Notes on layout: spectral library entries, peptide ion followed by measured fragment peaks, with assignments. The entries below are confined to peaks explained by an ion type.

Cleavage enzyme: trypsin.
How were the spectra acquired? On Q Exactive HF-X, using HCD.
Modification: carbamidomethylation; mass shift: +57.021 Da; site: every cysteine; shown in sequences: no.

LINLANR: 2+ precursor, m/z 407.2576
175.121 / 9 [y1]
199.183 / 67 [a2]
227.178 / 12 [b2]
272.139 / 4 [y2-NH3]
289.166 / 4 [y2]
341.225 / 6 [b3]
343.178 / 3 [y3-NH3]
360.203 / 15 [y3]
473.291 / 15 [y4]
570.310 / 12 [y5-NH3]
587.334 / 100 [y5]
Reliability: very high

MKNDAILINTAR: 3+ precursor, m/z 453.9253
104.055 / 36 [imm(M)]
158.095 / 9 [y1-NH3]
175.122 / 100 [y1]
301.118 / 9 [internal NDA]
347.209 / 9 [y3]
374.188 / 8 [b3]
444.226 / 8 [y4-NH3]
461.253 / 53 [y4]
560.257 / 13 [b5]
574.339 / 40 [y5]
673.342 / 19 [b6]
687.427 / 21 [y6]
786.432 / 9 [b7]
Reliability: very high

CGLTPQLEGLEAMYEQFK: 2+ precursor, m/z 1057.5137
101.073 / 5 [imm(Q)]
133.045 / 11 [a1]
136.078 / 4 [imm(Y)]
147.115 / 6 [y1]
190.067 / 4 [a2]
198.126 / 5 [internal PQ-CO]
215.142 / 12 [internal LT]
218.062 / 51 [b2]
226.122 / 35 [internal PQ]
272.164 / 5 [internal GLT]
294.185 / 13 [y2]
303.153 / 18 [a3]
331.148 / 100 [b3]
339.207 / 20 [internal PQL]
405.217 / 5 [y3-NH3]
414.186 / 50 [b4-H2O]
422.245 / 12 [y3]
432.197 / 59 [b4]
440.256 / 6 [internal LTPQ]
468.252 / 17 [internal PQLE]
525.277 / 3 [internal PQLEG]
551.291 / 16 [y4]
638.360 / 6 [internal PQLEGL]
657.311 / 5 [b6]
714.355 / 18 [y5]
752.390 / 7 [b7-H2O]
770.400 / 6 [b7]
833.404 / 8 [y14-NH3^2+]
841.920 / 56 [y14^2+]
845.398 / 14 [y6]
881.430 / 5 [b8-H2O]
892.444 / 12 [y15^2+]
899.441 / 6 [b8]
916.436 / 20 [y7]
1045.479 / 22 [y8]
1048.507 / 6 [p-H2O^2+]
1158.560 / 6 [y9]
1215.587 / 43 [y10]
1326.619 / 4 [y11-H2O]
1344.633 / 33 [y11]
1457.718 / 26 [y12]
1568.755 / 3 [y13-NH3]
1585.778 / 3 [y13]
1665.813 / 4 [y14-NH3]
1682.831 / 79 [y14]
1783.897 / 6 [y15]
Reliability: very high